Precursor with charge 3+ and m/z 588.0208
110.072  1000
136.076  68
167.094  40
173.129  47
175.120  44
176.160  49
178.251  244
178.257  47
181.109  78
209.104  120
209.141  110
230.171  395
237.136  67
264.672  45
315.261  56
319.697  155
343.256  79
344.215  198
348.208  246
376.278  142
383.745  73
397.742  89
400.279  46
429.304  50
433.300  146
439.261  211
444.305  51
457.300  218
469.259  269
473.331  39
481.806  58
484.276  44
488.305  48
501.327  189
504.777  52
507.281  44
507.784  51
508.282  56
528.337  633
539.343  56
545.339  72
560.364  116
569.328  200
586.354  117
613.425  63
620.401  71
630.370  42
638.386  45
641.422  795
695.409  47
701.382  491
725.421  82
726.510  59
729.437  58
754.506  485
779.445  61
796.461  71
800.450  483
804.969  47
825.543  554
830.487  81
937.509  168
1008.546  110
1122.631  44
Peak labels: 376.278 is y1, 433.300 is y2, 586.354 is y3, 701.382 is y4, 800.450 is y5, 937.509 is y6, 469.259 is y6 2+, 1008.546 is y7, 504.777 is y7 2+, 344.215 is b1, 457.300 is b2, 528.337 is b3, 641.422 is b4, 754.506 is b5, 825.543 is b6, 481.806 is b7 2+, 569.328 is y3-NH3, 429.304 is a2, 613.425 is a4, 726.510 is a5, 181.109 is internal AH-CO, 209.104 is internal AH, 209.141 is internal HV-CO, 237.136 is internal HV, 110.072 is immonium H, 230.171 is whole tag
Peptide matches:
  [+229.1629]-NIAIIAHVDH[+15.9949]GK[+229.1629] (prob. 90%)
Molecular formula: C73[13C]8H134N20[15N]2O21
Calculated mass: 1761.0303 Da
Matched intensity: 71%
Cleavages seen: 11 of 11
Source protein: Large ribosomal subunit assembly factor BipA (bipA, B8FWE0)
Organism: Desulfitobacterium hafniense
Neutral mass: 1761.041 Da
Order taken from the database: none

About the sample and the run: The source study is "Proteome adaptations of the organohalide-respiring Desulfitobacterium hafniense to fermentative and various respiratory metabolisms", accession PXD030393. Sample species: Desulfitobacterium hafniense DCB-2. The sample: strain: DCB-2; material: cells; extract: OFF-Gel peptide fraction; fraction: 09. Digest: trypsin. Fragmentation by HCD; spectra measured on Orbitrap Fusion Lumos.